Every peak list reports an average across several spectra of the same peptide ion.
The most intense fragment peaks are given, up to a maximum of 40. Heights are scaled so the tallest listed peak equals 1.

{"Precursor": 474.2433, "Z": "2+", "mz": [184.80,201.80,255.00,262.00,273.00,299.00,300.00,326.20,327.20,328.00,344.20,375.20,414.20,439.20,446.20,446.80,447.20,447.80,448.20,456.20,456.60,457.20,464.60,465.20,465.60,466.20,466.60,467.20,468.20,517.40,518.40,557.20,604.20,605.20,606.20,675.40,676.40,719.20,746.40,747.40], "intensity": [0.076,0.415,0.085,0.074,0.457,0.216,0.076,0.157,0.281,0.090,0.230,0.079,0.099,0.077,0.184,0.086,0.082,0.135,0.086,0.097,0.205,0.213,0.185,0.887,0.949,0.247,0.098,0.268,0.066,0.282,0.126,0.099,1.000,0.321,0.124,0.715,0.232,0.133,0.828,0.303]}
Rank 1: SNAASAALDK
Assignment confidence: 99%
Modifications: none
Chemical formula: C38H66N12O16
Monoisotopic mass: 946.4720 Da
Matched intensity: 67%
Residues the ladder does not order: S1-N2, D9-K10
Assignments:
m/z 184.80: b2-NH3
m/z 201.80: b2
m/z 255.00: b3-H2O
m/z 262.00: y2
m/z 273.00: b3
m/z 326.20: b4-H2O
m/z 327.20: b4-NH3
m/z 344.20: b4
m/z 375.20: y3
m/z 414.20: b5-NH3
m/z 446.20: y4
m/z 465.60: parent-H2O(2+)
m/z 517.40: y5
m/z 518.40: y5 M+1
m/z 604.20: y6
m/z 605.20: y6 M+1
m/z 675.40: y7
m/z 676.40: y7 M+1
m/z 746.40: y8
m/z 747.40: y8 M+1

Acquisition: The sample originates from Danio rerio. MS2 fragmentation method: CID. Fragments were measured at unit resolution, so match them within 0.5 m/z.